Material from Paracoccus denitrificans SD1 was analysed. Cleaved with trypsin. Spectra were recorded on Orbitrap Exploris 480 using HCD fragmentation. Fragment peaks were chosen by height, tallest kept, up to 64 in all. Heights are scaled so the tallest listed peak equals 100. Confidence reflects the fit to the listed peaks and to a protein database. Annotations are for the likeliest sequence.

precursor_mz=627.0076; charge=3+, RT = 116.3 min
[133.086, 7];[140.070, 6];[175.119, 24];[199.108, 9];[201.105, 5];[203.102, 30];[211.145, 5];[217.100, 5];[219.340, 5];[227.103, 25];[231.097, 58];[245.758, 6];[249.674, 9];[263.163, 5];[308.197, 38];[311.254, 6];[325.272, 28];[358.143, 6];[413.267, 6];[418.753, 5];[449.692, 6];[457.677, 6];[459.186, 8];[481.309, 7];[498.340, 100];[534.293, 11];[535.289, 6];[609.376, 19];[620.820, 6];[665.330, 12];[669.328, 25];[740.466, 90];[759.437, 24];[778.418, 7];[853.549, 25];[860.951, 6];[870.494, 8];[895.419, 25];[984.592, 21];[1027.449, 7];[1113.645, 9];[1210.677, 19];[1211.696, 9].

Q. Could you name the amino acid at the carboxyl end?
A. R = arginine.

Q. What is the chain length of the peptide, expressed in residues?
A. A total of 16 residues.

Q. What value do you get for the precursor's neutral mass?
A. First m/z − 1.00728, then × 3: 1878.001 Da.

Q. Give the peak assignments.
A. {"175.119": "y1", "199.108": "int(PE-CO)", "203.102": "a2", "211.145": "int(PL)", "227.103": "int(PE)", "231.097": "b2", "249.674": "y4++", "308.197": "int(PPL)", "358.143": "int(EMP)", "459.186": "b4", "481.309": "y4-NH3", "498.340": "y4", "534.293": "int(PPLPE)", "609.376": "y5-H2O", "665.330": "int(PPLPEM)", "669.328": "b6", "740.466": "y6", "759.437": "y13++", "853.549": "y7", "895.419": "b8", "984.592": "y8", "1113.645": "y9", "1210.677": "y10"}

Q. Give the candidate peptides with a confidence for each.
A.
1. TEMPPLPEMILEPLLR (confident, 99%)

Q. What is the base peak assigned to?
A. m/z 498.340 is y4: the last 4 residues (PLLR), charge 1+.